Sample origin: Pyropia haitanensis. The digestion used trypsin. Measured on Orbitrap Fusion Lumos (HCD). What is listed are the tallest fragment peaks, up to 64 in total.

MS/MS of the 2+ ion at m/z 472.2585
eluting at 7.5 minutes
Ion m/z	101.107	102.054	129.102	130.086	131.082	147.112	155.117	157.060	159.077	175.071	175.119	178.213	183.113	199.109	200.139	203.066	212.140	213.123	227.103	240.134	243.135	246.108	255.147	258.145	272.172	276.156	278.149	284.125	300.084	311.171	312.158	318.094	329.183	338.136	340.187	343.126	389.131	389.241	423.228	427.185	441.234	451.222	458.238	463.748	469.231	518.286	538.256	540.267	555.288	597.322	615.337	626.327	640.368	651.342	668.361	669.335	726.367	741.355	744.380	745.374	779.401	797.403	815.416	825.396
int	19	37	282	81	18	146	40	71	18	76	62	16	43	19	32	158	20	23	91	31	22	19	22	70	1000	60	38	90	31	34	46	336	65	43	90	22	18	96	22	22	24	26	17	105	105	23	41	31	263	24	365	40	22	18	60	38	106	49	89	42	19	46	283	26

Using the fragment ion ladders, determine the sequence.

From precursor m/z 472.2585 and charge 2+, the neutral mass comes to 942.502 Da.

y series, read from the C-terminus, starting from water plus a proton (19.018):
y1 147.112: +128.094 = K
y2 276.156: +129.044 = E
y3 389.241: +113.085 = L/I
y4 518.286: +129.045 = E
y5 615.337: +97.051 = P
y6 744.380: +129.043 = E
y7 815.416: +71.036 = A
Difference between MH+ and the last y ion: 128.09 = K

From a start of one proton (1.007), the b ions read from the N-terminal end:
b2 200.139: +199.132 = perhaps A + K (order unknown)
b3 329.183: +129.044 = E
b ion 668.361: +339.178 = a stretch of undetermined residues
b ion 797.403: +129.042 = E
Last b ion to MH+ minus water: 128.10 = K

Result: KAEPELEK, 942.502 Da (calculated). Telling L from I takes more than these masses.

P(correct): 99%
Marked peaks: [(615.337, "y5"), (815.416, "y7"), (129.102, "y1-18"), (147.112, "y1"), (726.367, "y6-18"), (469.231, "internal EPEL"), (463.748, "parent-17(2+)"), (389.241, "y3"), (227.103, "internal EP"), (340.187, "internal PEL"), (744.380, "y6"), (130.086, "y1-17"), (258.145, "y2-18"), (329.183, "b3"), (276.156, "y2"), (668.361, "b6"), (797.403, "b7"), (312.158, "b3-17"), (183.113, "b2-17"), (538.256, "b5-17"), (102.054, "Imm-E"), (311.171, "b3-18"), (200.139, "b2"), (597.322, "y5-18"), (518.286, "y4"), (243.135, "internal EL"), (640.368, "a6"), (427.185, "internal AEPE"), (199.109, "internal EP-28"), (101.107, "a1"), (779.401, "b7-18"), (651.342, "b6-17")]